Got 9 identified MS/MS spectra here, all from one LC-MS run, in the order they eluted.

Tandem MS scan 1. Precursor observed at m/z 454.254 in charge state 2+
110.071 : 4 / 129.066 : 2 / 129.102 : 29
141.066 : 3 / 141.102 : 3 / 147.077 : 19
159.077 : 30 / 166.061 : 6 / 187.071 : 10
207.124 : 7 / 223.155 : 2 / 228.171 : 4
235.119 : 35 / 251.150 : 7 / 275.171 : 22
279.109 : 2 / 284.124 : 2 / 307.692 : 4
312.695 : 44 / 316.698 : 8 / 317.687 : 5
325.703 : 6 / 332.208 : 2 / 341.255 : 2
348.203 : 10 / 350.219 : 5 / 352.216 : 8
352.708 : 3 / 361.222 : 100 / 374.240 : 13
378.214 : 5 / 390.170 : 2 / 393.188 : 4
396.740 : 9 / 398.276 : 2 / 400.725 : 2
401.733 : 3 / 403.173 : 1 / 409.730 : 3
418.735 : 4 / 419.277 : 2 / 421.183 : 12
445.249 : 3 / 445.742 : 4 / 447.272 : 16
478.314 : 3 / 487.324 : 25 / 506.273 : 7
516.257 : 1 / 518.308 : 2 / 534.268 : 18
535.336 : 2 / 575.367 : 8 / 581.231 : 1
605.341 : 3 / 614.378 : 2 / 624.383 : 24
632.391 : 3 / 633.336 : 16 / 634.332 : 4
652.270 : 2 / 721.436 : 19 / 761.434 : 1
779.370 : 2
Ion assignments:
ion	m/z
immonium H	110.07
y2-H2O+	129.07
y2+	147.08
a2+	159.08
b2+	187.07
internal-PH-CO	207.12
internal-HL-CO	223.16
internal-VK	228.17
internal-PH	235.12
internal-HL	251.15
y3+	275.17
b3+	284.12
y6++	312.70
internal-LVK	341.26
internal-PHL	348.20
internal-HLV	350.22
y7-NH3++	352.71
y7++	361.22
y4+	374.24
a4+	393.19
y8++	396.74
internal-LVKG	398.28
b8-H2O++	400.73
b4-H2O+	403.17
b8++	409.73
b4+	421.18
p-H2O++	445.25
p-NH3++	445.74
internal-PHLV	447.27
internal-HLVK	478.31
y5+	487.32
a5+	506.27
b5-H2O+	516.26
b5+	534.27
internal-PHLVK	575.37
a6+	605.34
y6+	624.38
internal-PHLVKG	632.39
b6+	633.34
y7+	721.44
b7+	761.43
Match: DAPHLVKGA
Est. probability: 99%
PTMs: none | Chemical formula: C40H66N12O12 | Monoisotopic mass: 906.4923 Da | Matched intensity: 83% | Source protein: Ribosomal protein S6 kinase alpha-3 (RPS6KA3, P51812) | Organism: Homo sapiens

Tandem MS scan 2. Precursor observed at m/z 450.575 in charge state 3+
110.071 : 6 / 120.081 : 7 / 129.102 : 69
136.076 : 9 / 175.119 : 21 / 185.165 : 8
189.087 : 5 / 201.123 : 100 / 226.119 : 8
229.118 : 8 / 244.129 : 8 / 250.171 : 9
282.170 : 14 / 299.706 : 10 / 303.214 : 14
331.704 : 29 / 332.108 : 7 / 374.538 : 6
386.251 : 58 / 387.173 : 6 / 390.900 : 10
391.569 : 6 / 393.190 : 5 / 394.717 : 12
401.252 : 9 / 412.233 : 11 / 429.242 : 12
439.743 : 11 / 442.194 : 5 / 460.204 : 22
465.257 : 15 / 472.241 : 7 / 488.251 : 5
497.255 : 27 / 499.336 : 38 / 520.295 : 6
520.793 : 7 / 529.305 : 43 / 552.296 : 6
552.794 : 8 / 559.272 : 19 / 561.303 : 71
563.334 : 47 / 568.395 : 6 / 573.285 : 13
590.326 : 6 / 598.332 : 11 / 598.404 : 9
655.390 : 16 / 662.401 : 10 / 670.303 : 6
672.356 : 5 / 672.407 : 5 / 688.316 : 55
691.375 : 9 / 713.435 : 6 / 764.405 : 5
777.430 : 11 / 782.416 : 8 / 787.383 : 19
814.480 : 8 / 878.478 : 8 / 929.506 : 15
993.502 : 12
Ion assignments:
ion	m/z
y1+	175.12
a2+	201.12
b2+	229.12
internal-KD	244.13
y4-CH4SO++	250.17
y4++	282.17
y5-CH4SO++	299.71
y2+	303.21
y5++	331.70
internal-DTD	332.11
y9+++	374.54
y3-CH4SO+	386.25
y10+++	412.23
p-CH4SO+++	429.24
y7++	439.74
internal-KDTD	460.20
y8-CH4SO++	465.26
b4+	472.24
y8-H2O++	488.25
y8++	497.26
y4-CH4SO+	499.34
y9-CH4SO++	529.31
y9-H2O++	552.30
y9-NH3++	552.79
y9++	561.30
y4+	563.33
b5+	573.29
y5-CH4SO+	598.40
y5+	662.40
b6-H2O+	670.30
b6+	688.32
y6-CH4SO+	713.44
y6+	777.43
b7+	787.38
y7-CH4SO+	814.48
y7+	878.48
y8-CH4SO+	929.51
y8+	993.50
Match: DIKDTDVIM(+15.99)KR
Est. probability: 99%
PTMs: oxidation on M9 | Chemical formula: C56H100N16O20S | Monoisotopic mass: 1348.7021 Da | Matched intensity: 74% | Source protein: Cyclic GMP-AMP synthase (CGAS, Q8N884) | Organism: Homo sapiens

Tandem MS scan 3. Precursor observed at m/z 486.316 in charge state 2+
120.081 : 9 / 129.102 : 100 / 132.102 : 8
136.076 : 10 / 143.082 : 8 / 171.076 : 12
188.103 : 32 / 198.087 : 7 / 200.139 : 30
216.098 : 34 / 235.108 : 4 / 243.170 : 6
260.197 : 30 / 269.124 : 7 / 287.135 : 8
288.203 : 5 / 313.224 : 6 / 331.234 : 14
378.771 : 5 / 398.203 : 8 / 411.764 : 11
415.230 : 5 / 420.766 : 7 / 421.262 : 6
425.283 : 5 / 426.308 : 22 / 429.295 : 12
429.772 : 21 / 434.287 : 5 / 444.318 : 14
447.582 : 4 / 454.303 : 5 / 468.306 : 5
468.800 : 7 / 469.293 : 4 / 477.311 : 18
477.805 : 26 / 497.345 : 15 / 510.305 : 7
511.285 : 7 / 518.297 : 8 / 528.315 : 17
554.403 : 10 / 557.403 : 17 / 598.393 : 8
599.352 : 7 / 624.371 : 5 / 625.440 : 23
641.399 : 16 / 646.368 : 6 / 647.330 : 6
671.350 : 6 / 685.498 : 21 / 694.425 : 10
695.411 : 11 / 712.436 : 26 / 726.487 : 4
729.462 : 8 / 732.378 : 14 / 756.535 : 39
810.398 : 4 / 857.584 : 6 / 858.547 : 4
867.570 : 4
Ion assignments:
ion	m/z
y1+	132.10
a2+	188.10
b2-H2O+	198.09
internal-AK	200.14
b2+	216.10
y2-NH3+	243.17
y2+	260.20
b3-H2O+	269.12
b3+	287.14
y3-H2O+	313.22
y3+	331.23
y7++	378.77
b4-NH3+	398.20
b8-H2O++	411.76
b4+	415.23
b8++	420.77
y4-H2O+	426.31
y8++	429.30
y4+	444.32
p-H2O++	477.31
p-NH3++	477.81
b5-H2O+	510.31
b5-NH3+	511.29
b5+	528.32
y5+	557.40
b6-NH3+	624.37
b6+	641.40
y6+	685.50
b7-H2O+	694.43
b7-NH3+	695.41
b7+	712.44
y7+	756.54
y8+	857.58
Match: NTAKILAKL
Est. probability: 99%
PTMs: none | Chemical formula: C44H82N12O12 | Monoisotopic mass: 970.6175 Da | Matched intensity: 59% | Source protein: Aldehyde dehydrogenase family 3 member A2 (ALDH3A2, P51648) | Organism: Homo sapiens

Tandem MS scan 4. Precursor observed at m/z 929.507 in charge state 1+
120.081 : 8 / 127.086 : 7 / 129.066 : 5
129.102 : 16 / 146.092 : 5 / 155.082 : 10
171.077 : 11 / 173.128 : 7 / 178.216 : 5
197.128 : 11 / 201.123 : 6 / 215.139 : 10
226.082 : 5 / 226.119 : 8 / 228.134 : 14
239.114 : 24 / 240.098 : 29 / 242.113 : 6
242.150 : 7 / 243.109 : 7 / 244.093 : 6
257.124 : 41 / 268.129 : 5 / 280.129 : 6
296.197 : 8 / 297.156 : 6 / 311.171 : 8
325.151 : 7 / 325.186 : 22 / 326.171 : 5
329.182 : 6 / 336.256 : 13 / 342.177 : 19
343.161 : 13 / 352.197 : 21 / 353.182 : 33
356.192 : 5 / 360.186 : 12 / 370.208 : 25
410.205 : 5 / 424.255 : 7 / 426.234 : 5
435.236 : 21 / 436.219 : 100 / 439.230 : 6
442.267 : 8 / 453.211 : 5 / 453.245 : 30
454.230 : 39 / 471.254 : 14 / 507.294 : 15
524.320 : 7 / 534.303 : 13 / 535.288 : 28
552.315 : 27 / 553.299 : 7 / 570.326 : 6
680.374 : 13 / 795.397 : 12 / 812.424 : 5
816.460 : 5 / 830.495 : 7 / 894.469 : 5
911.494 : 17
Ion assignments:
ion	m/z
b2+	257.12
internal-TVQ-H2O	311.17
internal-TVQ	329.18
y3-H2O+	342.18
y3+	360.19
b3+	370.21
internal-QLTV	442.27
b4-H2O+	453.25
b4-NH3+	454.23
b4+	471.25
b5-H2O+	552.32
b5-NH3+	553.30
b5+	570.33
b6-H2O+	680.37
b7-NH3+	795.40
b7+	812.42
p-H2O+	911.49
Match: QQLTVQNV
Est. probability: 99%
PTMs: none | Chemical formula: C39H68N12O14 | Monoisotopic mass: 928.4978 Da | Matched intensity: 33% | Source protein: Transcription factor Sp2 (SP2, Q02086) | Organism: Homo sapiens

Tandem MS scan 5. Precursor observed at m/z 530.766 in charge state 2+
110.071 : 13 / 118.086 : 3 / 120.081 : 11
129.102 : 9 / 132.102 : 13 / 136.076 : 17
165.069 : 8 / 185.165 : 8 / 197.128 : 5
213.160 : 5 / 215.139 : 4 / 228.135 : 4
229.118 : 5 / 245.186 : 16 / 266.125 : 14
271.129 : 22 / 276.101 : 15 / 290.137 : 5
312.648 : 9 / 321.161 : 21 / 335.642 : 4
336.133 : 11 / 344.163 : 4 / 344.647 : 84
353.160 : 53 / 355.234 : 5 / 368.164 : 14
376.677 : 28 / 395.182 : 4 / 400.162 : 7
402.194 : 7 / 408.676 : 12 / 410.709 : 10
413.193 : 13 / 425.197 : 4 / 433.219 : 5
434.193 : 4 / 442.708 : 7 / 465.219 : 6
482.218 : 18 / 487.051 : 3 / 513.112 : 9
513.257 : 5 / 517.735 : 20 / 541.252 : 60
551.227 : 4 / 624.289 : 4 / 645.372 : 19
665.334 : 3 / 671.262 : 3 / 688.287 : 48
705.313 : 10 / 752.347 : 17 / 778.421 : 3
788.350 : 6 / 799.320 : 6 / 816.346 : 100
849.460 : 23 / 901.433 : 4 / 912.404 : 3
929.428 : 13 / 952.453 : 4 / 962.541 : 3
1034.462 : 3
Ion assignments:
ion	m/z
immonium H	110.07
immonium F	120.08
y1+	132.10
y2+	245.19
b2+	266.13
b4++	271.13
internal-QM(+15.99)	276.10
b5-H2O++	335.64
b5-NH3++	336.13
b5++	344.65
y3-H2O+	355.23
b3-H2O+	395.18
b6-NH3++	400.16
b6++	408.68
b3+	413.19
b7++	465.22
a4+	513.26
b4+	541.25
internal-QFQM(+15.99)	551.23
b5-CH4SO+	624.29
b5-NH3+	671.26
b5+	688.29
b6-CH4SO+	752.35
a6+	788.35
b6-NH3+	799.32
b6+	816.35
a7+	901.43
b7-NH3+	912.40
b7+	929.43
Match: HQFQM(+15.99)QLL
Est. probability: 99%
PTMs: oxidation on M5 | Chemical formula: C47H73N13O13S | Monoisotopic mass: 1059.5172 Da | Matched intensity: 59% | Source protein: Condensin-2 complex subunit G2 (NCAPG2, Q86XI2) | Organism: Homo sapiens

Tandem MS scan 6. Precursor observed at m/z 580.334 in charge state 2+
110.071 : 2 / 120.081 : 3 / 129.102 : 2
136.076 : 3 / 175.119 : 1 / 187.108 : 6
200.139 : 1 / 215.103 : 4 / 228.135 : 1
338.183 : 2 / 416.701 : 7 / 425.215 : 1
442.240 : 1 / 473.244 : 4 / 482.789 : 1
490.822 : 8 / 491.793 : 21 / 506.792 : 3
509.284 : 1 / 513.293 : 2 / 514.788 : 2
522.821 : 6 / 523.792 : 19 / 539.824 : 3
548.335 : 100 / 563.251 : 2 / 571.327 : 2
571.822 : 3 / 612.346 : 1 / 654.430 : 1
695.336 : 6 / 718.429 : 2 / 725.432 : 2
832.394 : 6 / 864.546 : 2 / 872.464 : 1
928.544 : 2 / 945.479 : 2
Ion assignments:
ion	m/z
a2+	187.11
b2+	215.10
b4-NH3+	425.22
b4+	442.24
y9-CH4SO++	490.82
b9++	514.79
y9++	522.82
p-CH4SO++	548.34
p-H2O++	571.33
p-NH3++	571.82
b6+	612.35
y6-CH4SO+	654.43
y6+	718.43
b7+	725.43
b8+	872.46
y8-NH3+	928.54
Match: DVARVALM(+15.99)RL
Est. probability: 90%
PTMs: oxidation on M8 | Chemical formula: C49H90N16O14S | Monoisotopic mass: 1158.6543 Da | Matched intensity: 60% | Source protein: ER degradation-enhancing alpha-mannosidase-like protein 2 (EDEM2, Q9BV94) | Organism: Homo sapiens

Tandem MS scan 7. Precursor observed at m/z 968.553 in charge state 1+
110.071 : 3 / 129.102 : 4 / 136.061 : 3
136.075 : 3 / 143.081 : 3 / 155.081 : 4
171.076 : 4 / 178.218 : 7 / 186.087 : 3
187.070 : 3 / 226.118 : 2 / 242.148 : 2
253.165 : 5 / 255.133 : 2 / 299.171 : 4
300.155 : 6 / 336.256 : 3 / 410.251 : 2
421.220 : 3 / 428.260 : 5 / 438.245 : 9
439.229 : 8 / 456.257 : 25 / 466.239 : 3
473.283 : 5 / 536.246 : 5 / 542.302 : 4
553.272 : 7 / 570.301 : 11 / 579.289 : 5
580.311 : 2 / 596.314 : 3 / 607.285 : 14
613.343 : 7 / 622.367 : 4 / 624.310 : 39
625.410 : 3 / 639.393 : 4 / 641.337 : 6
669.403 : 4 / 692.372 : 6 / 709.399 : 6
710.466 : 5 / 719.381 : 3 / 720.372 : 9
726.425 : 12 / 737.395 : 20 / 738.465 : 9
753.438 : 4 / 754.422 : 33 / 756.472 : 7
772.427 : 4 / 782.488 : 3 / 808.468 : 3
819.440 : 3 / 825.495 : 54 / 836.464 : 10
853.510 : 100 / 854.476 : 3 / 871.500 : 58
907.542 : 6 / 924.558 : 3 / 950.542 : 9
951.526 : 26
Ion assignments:
ion	m/z
internal-NA	186.09
b2+	187.07
internal-NAL	299.17
b3+	300.16
a4+	428.26
b4-H2O+	438.25
b4-NH3+	439.23
b4+	456.26
a5+	542.30
b5-NH3+	553.27
b5+	570.30
a6+	613.34
b6-NH3+	624.31
b6+	641.34
y6+	669.40
a7+	726.43
b7-NH3+	737.40
b7+	754.42
y7+	782.49
b8-NH3+	836.46
p-H2O+	950.54
p-NH3+	951.53
Match: DALRNALVP
Est. probability: 99%
PTMs: none | Chemical formula: C42H73N13O13 | Monoisotopic mass: 967.5451 Da | Matched intensity: 40% | Source protein: 60 kDa lysophospholipase (ASPG, Q86U10) | Organism: Homo sapiens

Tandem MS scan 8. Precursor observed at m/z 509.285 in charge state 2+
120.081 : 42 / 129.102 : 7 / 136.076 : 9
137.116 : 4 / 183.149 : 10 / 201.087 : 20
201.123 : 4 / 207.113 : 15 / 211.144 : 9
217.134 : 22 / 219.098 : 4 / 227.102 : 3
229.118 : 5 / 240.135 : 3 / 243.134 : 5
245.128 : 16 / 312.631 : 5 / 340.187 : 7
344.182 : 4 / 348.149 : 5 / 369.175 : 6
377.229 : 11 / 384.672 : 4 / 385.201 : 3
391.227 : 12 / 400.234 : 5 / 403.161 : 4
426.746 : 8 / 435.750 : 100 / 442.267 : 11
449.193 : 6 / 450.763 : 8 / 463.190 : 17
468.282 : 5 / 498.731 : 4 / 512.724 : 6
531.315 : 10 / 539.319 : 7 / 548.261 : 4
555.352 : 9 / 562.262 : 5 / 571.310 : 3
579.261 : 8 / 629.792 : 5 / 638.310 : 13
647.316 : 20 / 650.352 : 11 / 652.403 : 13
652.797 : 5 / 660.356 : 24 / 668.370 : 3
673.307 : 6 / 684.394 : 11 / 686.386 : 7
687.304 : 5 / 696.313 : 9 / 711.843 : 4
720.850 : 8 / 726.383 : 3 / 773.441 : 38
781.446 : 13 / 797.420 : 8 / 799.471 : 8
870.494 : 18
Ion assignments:
ion	m/z
immonium F	120.08
internal-PL-CO	183.15
y2-H2O+	201.09
internal-PL	211.14
a2+	217.13
y2+	219.10
internal-LE	243.13
b2+	245.13
internal-PLE	340.19
y8-H2O++	426.75
y8++	435.75
internal-LEKA	442.27
internal-PLEK	468.28
y5+	531.32
internal-PLEKA	539.32
internal-PLEKAL	652.40
y6+	660.36
b6-H2O+	668.37
b6+	686.39
y7+	773.44
b7+	799.47
y8+	870.49
Match: FPLEKALEA
Est. probability: 99%
PTMs: none | Chemical formula: C48H76N10O14 | Monoisotopic mass: 1016.5542 Da | Matched intensity: 56% | Source protein: Sorbitol dehydrogenase (SORD, Q00796) | Organism: Homo sapiens

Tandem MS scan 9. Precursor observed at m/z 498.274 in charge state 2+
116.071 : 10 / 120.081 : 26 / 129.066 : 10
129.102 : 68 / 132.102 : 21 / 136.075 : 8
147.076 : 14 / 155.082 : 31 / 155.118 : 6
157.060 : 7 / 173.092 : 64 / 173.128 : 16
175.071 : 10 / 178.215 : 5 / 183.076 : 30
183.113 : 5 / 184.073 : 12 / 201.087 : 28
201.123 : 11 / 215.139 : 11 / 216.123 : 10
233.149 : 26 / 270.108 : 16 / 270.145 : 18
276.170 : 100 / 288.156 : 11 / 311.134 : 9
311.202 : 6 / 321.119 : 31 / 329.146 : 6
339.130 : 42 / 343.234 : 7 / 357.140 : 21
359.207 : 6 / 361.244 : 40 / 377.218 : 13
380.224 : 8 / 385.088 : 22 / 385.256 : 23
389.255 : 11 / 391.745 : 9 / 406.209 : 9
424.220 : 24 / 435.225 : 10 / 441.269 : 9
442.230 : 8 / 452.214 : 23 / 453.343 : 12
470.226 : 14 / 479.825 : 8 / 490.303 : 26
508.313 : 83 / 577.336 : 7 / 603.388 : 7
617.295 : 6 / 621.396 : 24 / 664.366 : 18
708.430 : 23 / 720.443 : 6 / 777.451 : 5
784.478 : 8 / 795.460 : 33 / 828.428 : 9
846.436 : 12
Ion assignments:
ion	m/z
immonium F	120.08
y1+	132.10
internal-SS-CO	147.08
internal-SS-H2O	157.06
a2+	173.09
internal-SI-CO	173.13
internal-SS	175.07
b2-H2O+	183.08
internal-SI-H2O	183.11
b2+	201.09
internal-SI	201.12
y2-H2O+	215.14
y2+	233.15
b3-H2O+	270.11
internal-SSI-H2O	270.15
internal-FK	276.17
internal-SSI	288.16
y5++	311.20
y3-H2O+	343.23
b4-H2O+	357.14
internal-FKT-H2O	359.21
y3+	361.24
internal-FKT	377.22
internal-IFK	389.26
internal-SSIF	435.23
b5-H2O+	470.23
y4-H2O+	490.30
y4+	508.31
y5-H2O+	603.39
b6-H2O+	617.30
y5+	621.40
y6+	708.43
y7-H2O+	777.45
y7+	795.46
b8-H2O+	846.44
Match: EASSIFKTL
Est. probability: 99%
PTMs: none | Chemical formula: C45H74N10O15 | Monoisotopic mass: 994.5335 Da | Matched intensity: 63% | Source protein: Guanylate cyclase activator 2B (GUCA2B, Q16661) | Organism: Homo sapiens

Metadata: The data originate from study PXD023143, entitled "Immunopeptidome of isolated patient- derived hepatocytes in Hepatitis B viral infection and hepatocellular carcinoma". The sample was obtained from Homo sapiens. Note that the peptides were measured with no protease digestion. Mass spectrometer: Orbitrap Fusion Lumos. Fragmentation method: HCD.